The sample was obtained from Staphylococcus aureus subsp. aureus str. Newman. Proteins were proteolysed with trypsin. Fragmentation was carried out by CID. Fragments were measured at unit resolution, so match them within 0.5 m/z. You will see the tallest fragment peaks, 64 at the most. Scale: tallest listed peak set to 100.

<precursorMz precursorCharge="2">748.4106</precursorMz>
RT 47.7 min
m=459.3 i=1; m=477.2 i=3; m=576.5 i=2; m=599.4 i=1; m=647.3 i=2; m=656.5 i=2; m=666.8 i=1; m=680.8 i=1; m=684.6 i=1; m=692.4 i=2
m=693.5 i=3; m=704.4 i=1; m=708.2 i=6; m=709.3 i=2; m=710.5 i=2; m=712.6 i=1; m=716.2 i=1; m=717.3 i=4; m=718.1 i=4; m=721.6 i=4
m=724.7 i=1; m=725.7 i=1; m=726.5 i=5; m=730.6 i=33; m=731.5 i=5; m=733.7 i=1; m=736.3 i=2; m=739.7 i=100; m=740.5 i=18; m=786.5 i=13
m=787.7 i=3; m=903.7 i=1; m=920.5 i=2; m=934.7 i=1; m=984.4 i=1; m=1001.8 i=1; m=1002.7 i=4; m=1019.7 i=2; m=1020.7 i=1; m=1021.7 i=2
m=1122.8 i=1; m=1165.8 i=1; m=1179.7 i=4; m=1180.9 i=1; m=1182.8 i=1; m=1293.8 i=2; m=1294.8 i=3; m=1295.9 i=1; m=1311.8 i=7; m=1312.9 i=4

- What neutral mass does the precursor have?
  1494.807 Da. Working: subtract the proton mass 1.00728 from the m/z, then multiply by 2.

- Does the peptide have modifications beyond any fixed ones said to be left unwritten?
  Yes. Present: a heavy SILAC label on R7 and a heavy SILAC label on R13.

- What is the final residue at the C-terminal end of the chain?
  That is arginine (R).

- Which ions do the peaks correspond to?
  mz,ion
477.2,y3
786.5,y6
710.5,b7
1311.8,b12
1021.7,y8-H2O
1179.7,y10-H2O
693.5,b7-NH3
1002.7,b10-NH3
1294.8,b12-NH3
739.7,precursor-H2O 2+
787.7,y6 M+1
1180.9,y10-H2O M+1
1295.9,b12-NH3 M+1
1312.9,b12 M+1

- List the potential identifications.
  1) QGIGTSR(+10)PIVYER(+10) - 0.99

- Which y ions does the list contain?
  y3 and y6.

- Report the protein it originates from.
  Staphostatin B (sspC, Q99V47), residues 95 to 107.